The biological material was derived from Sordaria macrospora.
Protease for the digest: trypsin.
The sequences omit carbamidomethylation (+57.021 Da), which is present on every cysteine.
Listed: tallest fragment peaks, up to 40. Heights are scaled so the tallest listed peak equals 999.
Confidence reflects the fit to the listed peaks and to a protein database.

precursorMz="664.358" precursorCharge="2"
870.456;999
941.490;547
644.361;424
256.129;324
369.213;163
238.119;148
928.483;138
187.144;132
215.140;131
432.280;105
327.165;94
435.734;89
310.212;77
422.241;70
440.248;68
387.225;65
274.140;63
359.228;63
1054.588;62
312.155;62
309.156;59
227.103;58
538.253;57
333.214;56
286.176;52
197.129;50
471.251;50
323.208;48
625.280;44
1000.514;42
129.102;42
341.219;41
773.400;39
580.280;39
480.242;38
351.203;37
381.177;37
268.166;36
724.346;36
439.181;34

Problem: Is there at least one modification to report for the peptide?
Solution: No, none to report.

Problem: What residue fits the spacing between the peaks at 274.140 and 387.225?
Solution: For a gap of 113.085, the match is leucine or isoleucine (L/I), with residue mass 113.084.

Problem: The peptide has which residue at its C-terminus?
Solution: Residue: lysine (K).

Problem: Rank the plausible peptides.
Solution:
- ATTIAPEPDVSVK (confidence 99%)

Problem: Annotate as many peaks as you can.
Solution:
129.102: y1-H2O
187.144: int. TI-CO
197.129: int. TI-H2O
215.140: int. TI
227.103: int. PE
256.129: b3-H2O
268.166: int. TIA-H2O
274.140: b3
286.176: int. TIA
312.155: int. PDV
333.214: y3
359.228: a4
369.213: b4-H2O
387.225: b4
432.280: y4
435.734: y8++
439.181: int. PEPD
440.248: b5-H2O
471.251: y9++
538.253: int. PEPDV
625.280: int. PEPDVS
644.361: y6
773.400: y7
870.456: y8
941.490: y9
1054.588: y10

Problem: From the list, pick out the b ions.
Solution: b3 and b4.

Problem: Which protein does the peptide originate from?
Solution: UAS domain-containing protein (SMACR_05378, A0A8S8ZD85), residues 393 to 405.

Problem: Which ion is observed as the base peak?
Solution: m/z 870.456 is labelled y8, which refers to the last 8 residues (PEPDVSVK), charge 1+.

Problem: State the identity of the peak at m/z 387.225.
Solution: The ion b4 gives the peak at m/z 387.225; it corresponds to the first 4 residues (ATTI), charge 1+.